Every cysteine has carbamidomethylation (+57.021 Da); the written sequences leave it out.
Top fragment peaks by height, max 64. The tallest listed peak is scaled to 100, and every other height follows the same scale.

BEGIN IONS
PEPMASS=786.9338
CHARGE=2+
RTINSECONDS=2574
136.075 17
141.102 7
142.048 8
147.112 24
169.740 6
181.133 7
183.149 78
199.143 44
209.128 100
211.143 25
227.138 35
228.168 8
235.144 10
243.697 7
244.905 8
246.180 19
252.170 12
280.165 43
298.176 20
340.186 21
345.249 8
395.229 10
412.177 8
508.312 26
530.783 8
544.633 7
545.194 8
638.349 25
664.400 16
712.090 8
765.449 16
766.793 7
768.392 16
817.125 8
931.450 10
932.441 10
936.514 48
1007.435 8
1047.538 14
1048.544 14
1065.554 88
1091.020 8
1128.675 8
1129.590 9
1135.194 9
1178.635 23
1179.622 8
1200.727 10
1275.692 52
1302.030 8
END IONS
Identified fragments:
147.112	y1 +K
246.180	y2 +V
345.249	y3 +V
664.400	y6 +GVY
765.449	y7 +T
936.514	y9 +GN
1178.635	y11 +IE
1275.692	y12 +P
638.349	y12++
227.138	b2 +[+26.0157]-LS
298.176	b3 +A
395.229	b4 +P
508.312	b5 +I
1065.554	b11
228.168	y2-H2O
209.128	b2-H2O
280.165	b3-H2O
1047.538	b11-H2O
199.143	a2
183.149	int. PI-CO
211.143	int. PI
340.186	int. PIE
136.075	immonium Y
1048.544	b11-H2O 13C
Matches:
  [+26.0157]-LSAPIEGNTGVYVVK - 0.85
Bonds covered: 11 of 14
Protein: Periplasmic chaperone PpiD (Fjoh_1415, A5FK18)
Position in protein: 635-649
Observed mass: 1571.853 Da

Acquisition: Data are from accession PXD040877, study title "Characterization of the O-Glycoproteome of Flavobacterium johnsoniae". The biological material was derived from Flavobacterium johnsoniae UW101. The sample: strain: UW101; extract: SDS-PAGE gel bands, trypsin digest. Protease: trypsin. Mass spectrometer used: Orbitrap Fusion Lumos.